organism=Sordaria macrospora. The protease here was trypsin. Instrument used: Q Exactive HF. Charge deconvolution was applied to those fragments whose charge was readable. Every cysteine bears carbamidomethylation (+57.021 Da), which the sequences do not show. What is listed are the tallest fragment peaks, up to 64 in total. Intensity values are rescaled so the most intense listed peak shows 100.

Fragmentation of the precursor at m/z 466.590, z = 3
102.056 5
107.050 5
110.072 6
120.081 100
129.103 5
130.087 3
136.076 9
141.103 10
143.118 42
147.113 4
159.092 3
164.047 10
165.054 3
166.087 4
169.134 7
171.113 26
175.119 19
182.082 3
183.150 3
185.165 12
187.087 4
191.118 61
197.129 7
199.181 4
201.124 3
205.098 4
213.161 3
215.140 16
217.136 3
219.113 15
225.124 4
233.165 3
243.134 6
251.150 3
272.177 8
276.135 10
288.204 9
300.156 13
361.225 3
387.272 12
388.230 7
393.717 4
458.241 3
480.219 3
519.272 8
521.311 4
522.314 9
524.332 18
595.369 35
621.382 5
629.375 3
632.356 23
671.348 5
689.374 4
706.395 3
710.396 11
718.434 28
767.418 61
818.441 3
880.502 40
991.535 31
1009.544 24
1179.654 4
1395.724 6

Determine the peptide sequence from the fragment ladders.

Since the precursor at m/z 466.590 has charge 3+, its neutral mass is 1396.748 Da.

Reading the y ions from the C-terminus, with water plus a proton (19.018) as the start:
y1 175.119: +156.101 = R
y2 288.204: +113.085 = L/I
y3 387.272: +99.068 = V
y4 524.332: +137.060 = H
y5 595.369: +71.037 = A
y6 710.396: +115.027 = D
y7 767.418: +57.022 = G
y8 880.502: +113.084 = L/I
y9 1009.544: +129.042 = E
y11 1179.654: +170.110 = a gap that may be A + V, or G + L/I (this step gives no order)
What is left from the last y ion to MH+: 218.10 = a gap that may be A + F (this step gives no order)

Start at 1.007 (a proton) and follow the b series from the N-terminus:
b2 219.113: +218.106 = a gap that may be A + F (this step gives no order)
b3 276.135: +57.022 = G

Between the cleavages of b 276.135 and y 1009.544, by the precursor mass: 113.08 = L/I

Result: (218.106 Da)GLELGDAHVLR, incomplete where a mass is shown. L stands for leucine or isoleucine, which have the same mass.

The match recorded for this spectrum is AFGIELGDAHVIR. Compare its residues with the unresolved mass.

AF accounts for the 218.106 gap (calc. 218.106).
Peptide mass: 1396.746 Da (calculated).

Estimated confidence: 99%
Fragment annotation:
- imm E, 102.056
- imm H, 110.072
- imm F, 120.081
- GI-CO internal, 143.118
- GI internal, 171.113
- y1, 175.119
- VI-CO internal, 185.165
- a2, 191.118
- FG internal, 205.098
- VI internal, 213.161
- IE-CO internal, 215.140
- b2, 219.113
- IE-H2O internal, 225.124
- IE internal, 243.134
- b3, 276.135
- y2, 288.204
- GIE internal, 300.156
- y3, 387.272
- y4, 524.332
- y5, 595.369
- y6, 710.396
- y7, 767.418
- y8, 880.502
- y9-H2O, 991.535
- y9, 1009.544
- y11, 1179.654